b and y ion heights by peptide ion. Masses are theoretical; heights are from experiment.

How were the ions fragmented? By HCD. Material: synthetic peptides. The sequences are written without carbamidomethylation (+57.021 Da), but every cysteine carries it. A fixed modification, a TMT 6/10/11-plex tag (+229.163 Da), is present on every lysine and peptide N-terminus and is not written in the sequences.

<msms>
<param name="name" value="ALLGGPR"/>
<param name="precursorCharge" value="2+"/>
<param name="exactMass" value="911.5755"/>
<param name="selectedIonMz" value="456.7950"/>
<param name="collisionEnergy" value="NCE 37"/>
<mz_array>175.119 272.172 301.207 329.193 386.215 414.291 499.299 527.375 584.397 612.383 641.418</mz_array>
<intensity_array>84.0 6.0 56.0 7.0 18.0 75.0 21.0 46.0 58.0 38.0 100.0</intensity_array>
<ann>"y1" "y2" "b1" "y3" "y4" "b2" "y5" "b3" "b4" "y6" "b5"</ann>
</msms>

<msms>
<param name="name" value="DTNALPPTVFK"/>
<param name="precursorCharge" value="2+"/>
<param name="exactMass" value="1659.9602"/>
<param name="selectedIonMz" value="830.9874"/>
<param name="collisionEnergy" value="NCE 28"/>
<mz_array>376.276 459.287 523.344 631.325 744.409 820.513 917.566</mz_array>
<intensity_array>6.7 6.7 6.7 20.0 86.7 6.7 100.0</intensity_array>
<ann>"y1" "y6++" "y2" "b4" "b5" "y5" "y6"</ann>
</msms>

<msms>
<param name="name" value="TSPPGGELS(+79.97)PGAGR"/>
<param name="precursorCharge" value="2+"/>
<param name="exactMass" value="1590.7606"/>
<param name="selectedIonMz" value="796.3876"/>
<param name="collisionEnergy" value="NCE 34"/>
<mz_array>175.119 232.140 303.178 331.218 360.199 418.250 457.252 515.303 587.766 669.377 726.398 855.441 968.525 1174.525</mz_array>
<intensity_array>9.0 9.0 4.0 20.0 2.0 43.0 100.0 1.0 3.0 3.0 6.0 14.0 3.0 3.0</intensity_array>
<ann>"y1" "y2" "y3" "b1" "y4" "b2" "y5" "b3" "y12++" "b5" "b6" "b7" "b8" "y12"</ann>
</msms>